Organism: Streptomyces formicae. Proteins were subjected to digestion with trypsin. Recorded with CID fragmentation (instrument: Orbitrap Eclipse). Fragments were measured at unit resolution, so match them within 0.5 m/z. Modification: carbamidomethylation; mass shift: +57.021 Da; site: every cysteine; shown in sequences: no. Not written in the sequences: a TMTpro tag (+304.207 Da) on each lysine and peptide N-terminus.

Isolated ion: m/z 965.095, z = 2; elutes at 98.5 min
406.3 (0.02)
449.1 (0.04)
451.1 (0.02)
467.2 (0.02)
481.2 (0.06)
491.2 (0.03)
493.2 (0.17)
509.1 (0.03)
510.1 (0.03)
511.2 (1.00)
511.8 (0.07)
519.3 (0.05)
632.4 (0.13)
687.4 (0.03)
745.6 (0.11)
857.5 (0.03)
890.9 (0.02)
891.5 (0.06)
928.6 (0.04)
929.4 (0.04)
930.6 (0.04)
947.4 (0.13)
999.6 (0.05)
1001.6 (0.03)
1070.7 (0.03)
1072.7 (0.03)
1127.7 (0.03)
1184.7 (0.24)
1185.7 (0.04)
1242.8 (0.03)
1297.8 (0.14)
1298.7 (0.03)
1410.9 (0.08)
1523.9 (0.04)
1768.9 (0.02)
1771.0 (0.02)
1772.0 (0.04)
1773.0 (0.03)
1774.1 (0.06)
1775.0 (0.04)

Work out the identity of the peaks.
511.2: y5-H2O
1184.7: y14
1297.8: y15
632.4: b3
745.6: b4
1410.9: y16
999.6: y11
519.3: b2
930.6: b7
1523.9: y17
1185.7: y14 iso1
928.6: y10
1072.7: b9
1242.8: b11
1127.7: y13
857.5: y9
687.4: y7
1070.7: y12
1298.7: y15 iso1
1001.6: b8
406.3: b1

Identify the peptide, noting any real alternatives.
TLLIGGAAAAVGTAVLAR
P(correct): 99%
Lower-ranked matches: none found

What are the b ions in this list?
b1, b2, b3, b4, b7, b8, b9 and b11.